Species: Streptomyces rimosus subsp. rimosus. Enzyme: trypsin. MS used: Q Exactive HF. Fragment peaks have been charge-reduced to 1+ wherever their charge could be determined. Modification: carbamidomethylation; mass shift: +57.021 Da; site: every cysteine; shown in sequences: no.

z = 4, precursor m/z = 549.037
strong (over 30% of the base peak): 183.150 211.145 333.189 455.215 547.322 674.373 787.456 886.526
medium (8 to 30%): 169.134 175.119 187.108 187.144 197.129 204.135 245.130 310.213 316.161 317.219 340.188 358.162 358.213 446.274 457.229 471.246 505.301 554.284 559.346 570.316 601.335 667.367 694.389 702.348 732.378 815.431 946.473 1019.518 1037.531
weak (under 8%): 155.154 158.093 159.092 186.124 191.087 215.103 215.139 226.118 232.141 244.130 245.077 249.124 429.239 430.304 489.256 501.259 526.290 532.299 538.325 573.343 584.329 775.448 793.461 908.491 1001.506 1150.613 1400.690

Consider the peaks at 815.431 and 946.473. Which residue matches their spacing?
The spacing comes out at 131.042. That corresponds to methionine (M), residue mass 131.040.

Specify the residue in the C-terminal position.
Arginine, i.e. R.

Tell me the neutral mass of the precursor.
Neutral mass = 4 × (m/z − 1.00728) = 2192.119 Da.

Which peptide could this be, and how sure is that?
DVDKPFLMPIEDVFTITGR
ID confidence: 99%
Could also be: none close

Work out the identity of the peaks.
175.119 -> y1, 232.141 -> y2, 333.189 -> y3, 446.274 -> y4, 547.322 -> y5, 694.389 -> y6, 793.461 -> y7, 908.491 -> y8, 1037.531 -> y9, 1150.613 -> y10, 215.103 -> b2, 702.348 -> b6, 815.431 -> b7, 946.473 -> b8, 1400.690 -> b12, 158.093 -> y1-NH3, 316.161 -> y3-NH3, 775.448 -> y7-H2O, 1019.518 -> y9-H2O, 1001.506 -> b18-NH3 2+, 187.108 -> a2, 340.188 -> PIE internal, 358.162 -> IED internal, 358.213 -> PFL internal, 455.215 -> PIED internal, 457.229 -> IEDV internal, 489.256 -> PFLM internal, 554.284 -> PIEDV internal

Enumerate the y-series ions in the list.
y1, y2, y3, y4, y5, y6, y7, y8, y9 and y10.